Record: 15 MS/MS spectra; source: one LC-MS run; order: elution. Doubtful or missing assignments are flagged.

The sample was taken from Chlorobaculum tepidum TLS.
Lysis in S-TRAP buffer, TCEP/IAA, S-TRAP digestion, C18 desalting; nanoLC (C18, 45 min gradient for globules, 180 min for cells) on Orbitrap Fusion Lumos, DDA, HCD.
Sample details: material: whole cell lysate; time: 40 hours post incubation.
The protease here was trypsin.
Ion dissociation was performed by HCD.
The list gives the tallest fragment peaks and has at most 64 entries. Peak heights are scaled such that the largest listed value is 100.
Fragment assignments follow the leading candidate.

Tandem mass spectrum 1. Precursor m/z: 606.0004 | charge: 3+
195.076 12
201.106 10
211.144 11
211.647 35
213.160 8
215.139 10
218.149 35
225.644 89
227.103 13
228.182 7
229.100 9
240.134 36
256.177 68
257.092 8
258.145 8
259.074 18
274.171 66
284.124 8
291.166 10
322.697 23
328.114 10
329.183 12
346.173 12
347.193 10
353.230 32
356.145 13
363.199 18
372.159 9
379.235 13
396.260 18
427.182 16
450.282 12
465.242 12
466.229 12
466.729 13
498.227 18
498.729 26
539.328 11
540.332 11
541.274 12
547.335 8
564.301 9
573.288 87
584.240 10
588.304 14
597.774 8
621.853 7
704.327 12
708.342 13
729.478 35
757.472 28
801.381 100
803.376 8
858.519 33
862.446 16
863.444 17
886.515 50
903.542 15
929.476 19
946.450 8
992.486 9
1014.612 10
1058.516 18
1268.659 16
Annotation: 218.15 y2, 347.19 y3, 573.29 y5, 704.33 y6, 801.38 y7, 929.48 y8, 465.24 y8++, 1058.52 y9, 1268.66 y11, 256.18 b2, 353.23 b3, 450.28 b4, 225.64 b4++, 547.34 b5, 274.17 b5++, 322.70 b6++, 757.47 b7, 886.52 b8, 1014.61 b9, 621.85 b11++, 329.18 y3-H2O, 228.18 a2, 729.48 a7, 858.52 a8, 201.11 int PM-CO, 211.14 int PI, 227.10 int PE, 229.10 int PM, 240.13 int EK-H2O, 258.15 int EK, 356.15 int PEE, 427.18 int PEEA, 584.24 int PMPEE
Potential peptides:
1) RVPPPPIEKPMPEEAK with an M+1 precursor (0.99)
Formula: C82H135N21O23S | Share of listed intensity explained: 69% | Bond coverage: 12 of 15 | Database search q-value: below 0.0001 | Stretches of unproven order: R1-V2, P12-E13, A15-K16

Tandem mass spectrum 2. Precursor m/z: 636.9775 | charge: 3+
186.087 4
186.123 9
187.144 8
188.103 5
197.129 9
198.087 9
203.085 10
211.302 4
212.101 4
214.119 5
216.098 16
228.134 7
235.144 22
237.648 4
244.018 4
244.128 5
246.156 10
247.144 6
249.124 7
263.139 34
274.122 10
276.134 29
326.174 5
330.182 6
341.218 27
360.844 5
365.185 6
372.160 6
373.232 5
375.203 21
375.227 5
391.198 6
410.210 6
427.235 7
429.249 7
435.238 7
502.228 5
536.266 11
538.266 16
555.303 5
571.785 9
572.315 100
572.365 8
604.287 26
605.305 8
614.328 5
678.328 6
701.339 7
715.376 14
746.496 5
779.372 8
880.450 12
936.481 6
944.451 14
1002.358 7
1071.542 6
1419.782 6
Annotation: 435.24 y3, 678.33 y6, 779.37 y7, 186.12 b2, 715.38 b7, 614.33 y6-CH4SO, 247.14 b5-H2O++
Potential peptides:
1) KGEPVFGPTSETGGEM[Oxidation]IR with an M+1 precursor (0.75)

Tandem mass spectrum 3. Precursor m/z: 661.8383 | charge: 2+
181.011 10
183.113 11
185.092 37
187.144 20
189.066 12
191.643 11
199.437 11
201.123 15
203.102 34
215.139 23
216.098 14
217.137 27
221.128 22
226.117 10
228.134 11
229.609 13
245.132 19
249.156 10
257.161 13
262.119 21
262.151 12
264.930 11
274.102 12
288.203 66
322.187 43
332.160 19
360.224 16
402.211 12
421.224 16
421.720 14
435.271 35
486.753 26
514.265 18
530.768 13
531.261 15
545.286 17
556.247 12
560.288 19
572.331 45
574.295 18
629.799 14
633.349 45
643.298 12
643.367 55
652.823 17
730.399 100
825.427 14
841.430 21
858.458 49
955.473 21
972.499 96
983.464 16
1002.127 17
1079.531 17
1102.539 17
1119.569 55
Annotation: 322.19 y2, 435.27 y3, 572.33 y4, 643.37 y5, 730.40 y6, 858.46 y7, 972.50 y8, 486.75 y8++, 1119.57 y9, 560.29 y9++, 203.10 b2, 841.43 y7-NH3, 955.47 y8-NH3, 1102.54 y9-NH3, 185.09 b2-H2O, 332.16 b3-H2O, 983.46 b9-NH3, 652.82 p-NH3++, 216.10 int QS, 262.12 int FN
Potential peptides:
1) TTFNQSAHIRF with an M+1 precursor (0.99)
Formula: C59H88N18O17 | Share of listed intensity explained: 55% | Bond coverage: 8 of 10 | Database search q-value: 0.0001 | Stretches of unproven order: R10-F11

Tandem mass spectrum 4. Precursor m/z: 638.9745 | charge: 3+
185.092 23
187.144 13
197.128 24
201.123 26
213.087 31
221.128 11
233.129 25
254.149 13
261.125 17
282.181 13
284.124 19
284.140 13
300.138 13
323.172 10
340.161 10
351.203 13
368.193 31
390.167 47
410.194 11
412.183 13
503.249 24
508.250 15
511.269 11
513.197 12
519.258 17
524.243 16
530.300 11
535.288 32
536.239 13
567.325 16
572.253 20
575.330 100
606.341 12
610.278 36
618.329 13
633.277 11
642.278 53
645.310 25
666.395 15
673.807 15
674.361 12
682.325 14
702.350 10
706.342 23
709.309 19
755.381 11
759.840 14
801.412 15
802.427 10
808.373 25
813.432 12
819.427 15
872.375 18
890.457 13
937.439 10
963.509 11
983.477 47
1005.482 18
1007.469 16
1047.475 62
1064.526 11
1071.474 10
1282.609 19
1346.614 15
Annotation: 535.29 y5, 682.33 y6, 410.19 y7++, 1047.48 y9, 524.24 y9++, 1346.61 y12, 673.81 y12++, 201.12 b2, 618.33 y6-CH4SO, 755.38 y7-CH4SO, 983.48 y9-CH4SO, 1282.61 y12-CH4SO
Potential peptides:
1) VTPVGNPAMPMHM[Oxidation]PFGSK with an M+1 precursor (0.85)
Formula: C84H132N22O23S3 | Share of listed intensity explained: 22% | Bond coverage: 6 of 17 | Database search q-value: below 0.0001 | Stretches of unproven order: V1-T2, P3-N6, P7-M9, P10-M11, P14-K18

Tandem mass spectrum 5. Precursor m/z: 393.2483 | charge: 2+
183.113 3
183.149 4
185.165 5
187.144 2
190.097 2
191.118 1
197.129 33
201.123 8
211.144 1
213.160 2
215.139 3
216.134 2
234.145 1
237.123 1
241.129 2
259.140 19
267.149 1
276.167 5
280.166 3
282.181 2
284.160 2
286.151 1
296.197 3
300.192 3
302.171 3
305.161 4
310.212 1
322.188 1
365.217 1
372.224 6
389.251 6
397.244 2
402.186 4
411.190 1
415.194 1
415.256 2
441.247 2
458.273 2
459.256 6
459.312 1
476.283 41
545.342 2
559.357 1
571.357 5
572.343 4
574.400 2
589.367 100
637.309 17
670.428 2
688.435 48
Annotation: 276.17 y2, 389.25 y3, 476.28 y4, 589.37 y5, 688.44 y6, 197.13 b2, 310.21 b3, 397.24 b4, 259.14 y2-NH3, 372.22 y3-NH3, 458.27 y4-H2O, 459.26 y4-NH3, 571.36 y5-H2O, 572.34 y5-NH3, 670.43 y6-H2O, 183.11 int IS-H2O, 185.17 int VI-CO, 187.14 int LT-CO, 201.12 int IS, 213.16 int VI, 215.14 int LT, 282.18 int VIS-H2O, 284.16 int SLT-H2O, 300.19 int VIS, 302.17 int SLT, 415.26 int ISLT
Potential peptides:
1) PVISLTR (0.99)
Formula: C35H64N10O10 | Share of listed intensity explained: 84% | Bond coverage: 5 of 6 | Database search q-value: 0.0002 | Stretches of unproven order: T6-R7

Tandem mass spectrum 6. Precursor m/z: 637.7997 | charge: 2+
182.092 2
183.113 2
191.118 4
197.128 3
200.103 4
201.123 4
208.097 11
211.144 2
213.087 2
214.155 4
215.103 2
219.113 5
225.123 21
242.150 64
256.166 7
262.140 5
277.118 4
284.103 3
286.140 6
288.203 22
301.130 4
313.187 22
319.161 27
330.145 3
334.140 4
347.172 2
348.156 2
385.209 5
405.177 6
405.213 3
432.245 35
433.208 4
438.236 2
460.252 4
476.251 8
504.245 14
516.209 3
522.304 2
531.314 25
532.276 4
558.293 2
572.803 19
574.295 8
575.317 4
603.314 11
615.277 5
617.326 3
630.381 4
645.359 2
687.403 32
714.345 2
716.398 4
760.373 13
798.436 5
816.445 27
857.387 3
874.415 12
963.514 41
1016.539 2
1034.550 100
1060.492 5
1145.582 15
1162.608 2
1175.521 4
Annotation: 288.20 y2, 460.25 y4, 574.30 y5, 760.37 y6, 874.42 y7, 1060.49 y8, 1175.52 y9, 215.10 b2, 857.39 y7-NH3
Potential peptides:
1) VDWNWNGDIR (0.90)
Formula: C57H79N17O17 | Share of listed intensity explained: 11% | Bond coverage: 7 of 9 | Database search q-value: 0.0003 | Stretches of unproven order: G7-D8, I9-R10

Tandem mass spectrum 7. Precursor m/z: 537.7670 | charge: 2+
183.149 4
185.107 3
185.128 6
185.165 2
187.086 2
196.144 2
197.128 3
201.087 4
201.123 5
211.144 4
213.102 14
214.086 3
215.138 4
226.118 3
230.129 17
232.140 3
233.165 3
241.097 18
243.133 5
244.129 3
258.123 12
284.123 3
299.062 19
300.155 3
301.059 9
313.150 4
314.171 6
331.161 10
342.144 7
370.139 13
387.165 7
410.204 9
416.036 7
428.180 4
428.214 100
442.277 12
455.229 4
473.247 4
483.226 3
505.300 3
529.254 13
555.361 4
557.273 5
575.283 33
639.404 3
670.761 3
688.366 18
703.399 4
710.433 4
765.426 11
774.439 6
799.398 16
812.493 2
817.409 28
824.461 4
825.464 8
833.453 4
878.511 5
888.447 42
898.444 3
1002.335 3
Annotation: 244.13 y2, 331.16 y3, 428.21 y4, 575.28 y5, 688.37 y6, 817.41 y7, 888.45 y8, 258.12 b2, 387.17 b3, 226.12 y2-H2O, 313.15 y3-H2O, 410.20 y4-H2O, 557.27 y5-H2O, 799.40 y7-H2O, 230.13 a2, 529.25 p-NH3++, 201.09 int AE, 215.14 int EL-CO, 243.13 int EL, 314.17 int AEL
Potential peptides:
1) WAELFPSD[Dehydrated]K (0.85)
2) WAELFPS[Dehydrated]DK (0.05)
Localization is not certain.
Formula: C52H71N11O14 | Share of listed intensity explained: 60% | Bond coverage: 7 of 8 | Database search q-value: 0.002 | Stretches of unproven order: D8-K9

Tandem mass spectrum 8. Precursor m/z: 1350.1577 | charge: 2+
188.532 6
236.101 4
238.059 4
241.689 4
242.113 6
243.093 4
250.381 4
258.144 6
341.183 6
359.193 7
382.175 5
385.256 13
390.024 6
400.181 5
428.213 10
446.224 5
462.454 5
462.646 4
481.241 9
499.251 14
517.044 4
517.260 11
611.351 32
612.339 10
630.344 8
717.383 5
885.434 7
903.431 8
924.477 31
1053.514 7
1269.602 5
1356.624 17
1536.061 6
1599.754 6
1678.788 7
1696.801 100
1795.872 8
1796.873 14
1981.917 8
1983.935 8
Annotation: 385.26 y3, 611.35 y5, 924.48 y8, 1053.51 y9, 1269.60 y11, 1356.62 y12, 1599.75 y15, 1696.80 y16, 1795.87 y17, 1981.92 y19, 258.14 b3, 359.19 b4, 446.22 b5, 517.26 b6, 630.34 b7, 717.38 b8, 903.43 b10, 1678.79 y16-H2O, 341.18 b4-H2O, 428.21 b5-H2O, 499.25 b6-H2O, 612.34 b7-H2O, 885.43 b10-H2O, 242.11 int PGS, 1796.87 y17 iso1
Potential peptides:
1) SAVTSALSGEVPGSVSSEEPSEPEPLR with an M+1 precursor (0.99)
Formula: C113H184N30O46 | Share of listed intensity explained: 82% | Bond coverage: 15 of 26 | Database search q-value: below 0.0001 | Stretches of unproven order: S1-V3, G9-E10, G13-V15, S17-E18, P20-E22, P23-E24, P25-R27

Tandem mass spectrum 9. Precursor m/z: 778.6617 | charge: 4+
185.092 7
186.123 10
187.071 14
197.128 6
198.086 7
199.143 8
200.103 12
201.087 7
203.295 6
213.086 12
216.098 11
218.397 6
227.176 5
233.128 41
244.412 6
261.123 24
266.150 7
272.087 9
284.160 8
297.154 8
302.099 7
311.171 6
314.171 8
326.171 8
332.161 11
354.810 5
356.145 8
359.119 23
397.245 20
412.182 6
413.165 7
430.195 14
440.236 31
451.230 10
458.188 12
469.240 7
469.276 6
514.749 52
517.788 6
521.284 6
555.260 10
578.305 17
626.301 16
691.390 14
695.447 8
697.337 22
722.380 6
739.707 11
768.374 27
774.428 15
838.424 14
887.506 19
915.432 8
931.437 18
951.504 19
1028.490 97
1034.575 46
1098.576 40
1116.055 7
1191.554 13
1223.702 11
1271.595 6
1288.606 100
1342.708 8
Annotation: 440.24 y3, 555.26 y4, 626.30 y5, 697.34 y6, 768.37 y7, 931.44 y8, 1028.49 y9, 514.75 y9++, 1191.55 y10, 1288.61 y11, 200.10 b3, 469.24 b6-H2O, 185.09 int PS, 186.12 int GK, 187.07 int AD, 198.09 int TN-H2O, 201.09 int AE, 216.10 int TN, 227.18 int LI, 233.13 int PY-CO, 261.12 int PY, 266.15 int PSV-H2O, 284.16 int PSV, 314.17 int LAE, 332.16 int PYA, 397.25 int PSVL
Potential peptides:
1) AGASSLAELTNLGKPSVLIPYPYAAADHQR with an M+1 precursor (0.85)
Formula: C139H220N38O43 | Share of listed intensity explained: 57% | Bond coverage: 10 of 29 | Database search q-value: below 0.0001 | Stretches of unproven order: A1-A3, S4-I19, H28-R30

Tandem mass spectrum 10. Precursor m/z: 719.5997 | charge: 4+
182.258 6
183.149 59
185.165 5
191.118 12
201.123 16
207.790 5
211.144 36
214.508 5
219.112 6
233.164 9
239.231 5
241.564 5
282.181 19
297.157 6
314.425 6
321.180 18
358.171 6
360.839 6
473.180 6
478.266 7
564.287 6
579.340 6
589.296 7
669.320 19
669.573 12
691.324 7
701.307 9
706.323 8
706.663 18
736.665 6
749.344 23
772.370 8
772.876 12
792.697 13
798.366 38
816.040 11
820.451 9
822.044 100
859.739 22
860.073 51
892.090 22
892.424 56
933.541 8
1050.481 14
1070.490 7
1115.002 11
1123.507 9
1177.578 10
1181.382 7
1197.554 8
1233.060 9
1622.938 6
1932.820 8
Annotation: 321.18 y4++, 564.29 y9++, 772.37 y12++, 706.32 y17+++, 1123.51 y18++, 749.34 y18+++, 798.37 y19+++, 822.04 y20+++, 859.74 y21+++, 892.09 y22+++, 669.32 y22++++, 201.12 b2, 1050.48 y17-NH3++, 1115.00 y18-NH3++, 282.18 int PLA, 669.57 y22++++ iso1, 706.66 y17+++ iso1, 772.88 y12++ iso1, 860.07 y21+++ iso1, 892.42 y22+++ iso1
Potential peptides:
1) SLPLAFESEELDRMENSGLDFYRR with an M+1 precursor (0.90)
Formula: C125H192N34O42S | Share of listed intensity explained: 60% | Bond coverage: 9 of 23 | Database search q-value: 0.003 | Stretches of unproven order: S1-L2, S8-D12, R13-E15, N16-D20, F21-R24

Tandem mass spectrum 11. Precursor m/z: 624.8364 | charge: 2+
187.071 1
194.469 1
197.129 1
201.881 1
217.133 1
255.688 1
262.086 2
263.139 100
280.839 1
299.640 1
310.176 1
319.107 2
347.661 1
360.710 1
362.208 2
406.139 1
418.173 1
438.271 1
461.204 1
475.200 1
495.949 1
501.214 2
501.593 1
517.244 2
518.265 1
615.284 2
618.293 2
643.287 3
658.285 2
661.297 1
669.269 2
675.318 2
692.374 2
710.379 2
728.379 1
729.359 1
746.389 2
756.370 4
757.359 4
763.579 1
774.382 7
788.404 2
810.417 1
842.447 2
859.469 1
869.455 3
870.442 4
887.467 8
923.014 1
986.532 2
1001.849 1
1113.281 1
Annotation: 263.14 y2, 362.21 y3, 517.24 b5, 661.30 b7, 774.38 b8, 887.47 b9, 986.53 b10, 643.29 b7-H2O, 710.38 b8-CH4SO, 756.37 b8-H2O, 757.36 b8-NH3, 869.46 b9-H2O, 870.44 b9-NH3, 746.39 a8, 859.47 a9, 197.13 int VP, 262.09 int NM[Oxidation], 319.11 int NM[Oxidation]G, 406.14 int NM[Oxidation]GS, 418.17 int GVNM[Oxidation]
Potential peptides:
1) VGVNM[Oxidation]GSLIVPF (0.85)
Formula: C57H93N13O16S | Share of listed intensity explained: 77% | Bond coverage: 5 of 11 | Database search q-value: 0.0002 | Stretches of unproven order: V1-M5, G6-S7, P11-F12

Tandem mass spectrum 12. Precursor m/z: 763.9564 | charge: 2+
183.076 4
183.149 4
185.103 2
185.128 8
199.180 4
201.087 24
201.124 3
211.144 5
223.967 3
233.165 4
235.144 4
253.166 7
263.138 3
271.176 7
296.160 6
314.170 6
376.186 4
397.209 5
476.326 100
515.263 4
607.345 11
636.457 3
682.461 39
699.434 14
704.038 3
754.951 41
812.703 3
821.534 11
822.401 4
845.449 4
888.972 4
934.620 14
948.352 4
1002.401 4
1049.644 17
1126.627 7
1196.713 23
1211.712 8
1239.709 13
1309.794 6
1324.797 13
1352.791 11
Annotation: 682.46 y6, 476.33 y8++, 699.43 y12++, 201.09 b2, 314.17 b3, 845.45 b7, 1126.63 b10, 1239.71 b11, 1352.79 b12, 271.18 y2-NH3, 821.53 y7-NH3, 934.62 y8-NH3, 1049.64 y9-NH3, 1196.71 y10-NH3, 1309.79 y11-NH3, 183.08 b2-H2O, 296.16 b3-H2O, 1211.71 a11, 1324.80 a12, 754.95 p-H2O++, 183.15 int PL-CO, 185.13 int AI, 211.14 int PL, 376.19 int IFD
Potential peptides:
1) EAIFDLRPLAIIR (0.99)
Formula: C71H119N19O18 | Share of listed intensity explained: 84% | Bond coverage: 8 of 12 | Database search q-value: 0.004 | Stretches of unproven order: F4-D5, L6-R7, P8-A10

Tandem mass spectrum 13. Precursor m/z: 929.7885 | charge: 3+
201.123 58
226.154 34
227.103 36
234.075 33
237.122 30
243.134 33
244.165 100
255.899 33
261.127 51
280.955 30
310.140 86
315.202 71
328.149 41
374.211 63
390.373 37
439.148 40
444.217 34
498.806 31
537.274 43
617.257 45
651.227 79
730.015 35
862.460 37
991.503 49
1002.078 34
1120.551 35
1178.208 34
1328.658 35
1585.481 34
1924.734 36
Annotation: 244.17 y2, 315.20 y3, 862.46 y8, 991.50 y9, 1120.55 y10, 261.13 b2, 374.21 b3, 537.27 b4, 226.15 y2-H2O, 617.26 int PEQFD
Potential peptides:
1) IM[Oxidation]IYPEQFDSAIIEEEYADVVAPK with an M+1 precursor (0.90)
Formula: C127H192N26O42S | Share of listed intensity explained: 39% | Bond coverage: 8 of 23 | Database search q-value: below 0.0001 | Stretches of unproven order: I1-M2, P5-E14, Y17-V21, P23-K24

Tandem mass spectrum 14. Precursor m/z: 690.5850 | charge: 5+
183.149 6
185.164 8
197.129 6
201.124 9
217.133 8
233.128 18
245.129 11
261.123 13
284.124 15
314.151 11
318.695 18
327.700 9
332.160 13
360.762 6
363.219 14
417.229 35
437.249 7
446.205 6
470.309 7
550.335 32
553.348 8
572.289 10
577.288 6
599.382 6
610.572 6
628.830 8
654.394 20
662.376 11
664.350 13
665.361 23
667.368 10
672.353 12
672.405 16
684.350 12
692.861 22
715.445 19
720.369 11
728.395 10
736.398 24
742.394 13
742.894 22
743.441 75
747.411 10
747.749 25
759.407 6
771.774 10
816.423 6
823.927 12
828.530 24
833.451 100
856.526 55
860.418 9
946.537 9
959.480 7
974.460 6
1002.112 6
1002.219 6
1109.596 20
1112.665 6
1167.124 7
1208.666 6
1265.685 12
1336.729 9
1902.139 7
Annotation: 437.25 y3, 550.34 y4, 665.36 y5, 736.40 y6, 833.45 y7, 417.23 y7++, 946.54 y8, 1109.60 y9, 1208.67 y10, 1265.69 y11, 1336.73 y12, 470.31 b4, 672.41 b6, 743.44 b7, 856.53 b8, 728.40 b14++, 747.41 b22+++, 816.42 y7-NH3, 553.35 b5-H2O, 654.39 b6-H2O, 327.70 b6-H2O++, 363.22 b7-H2O++, 715.45 a7, 828.53 a8, 197.13 int PV, 201.12 int VT, 233.13 int PY-CO, 261.12 int PY, 284.12 int PAD, 332.16 int PYA, 446.21 int PYAN, 747.75 b22+++ iso1
Potential peptides:
1) RTLVTTALPYANGPVHLGHLAGVYLPADIYVR with an M+1 precursor (0.80)
2) RTLVTTALPYAN[Deamidated]GPVHLGHLAGVYLPADIYVR (0.10)
The extra dalton could be deamidation or an isotope peak.

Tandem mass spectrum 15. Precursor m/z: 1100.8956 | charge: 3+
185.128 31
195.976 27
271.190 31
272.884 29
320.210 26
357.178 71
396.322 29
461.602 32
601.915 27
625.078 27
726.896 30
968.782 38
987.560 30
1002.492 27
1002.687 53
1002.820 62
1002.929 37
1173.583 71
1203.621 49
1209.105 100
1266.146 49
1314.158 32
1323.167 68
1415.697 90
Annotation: 1203.62 y9, 1173.58 y20++, 1209.11 y21++, 1415.70 y25++, 185.13 b2, 357.18 b4, 1314.16 y23-NH3++
Potential peptides:
1) LAGDIGENLATAILNATQNSEPEIFEQRER with an M+1 precursor (0.60)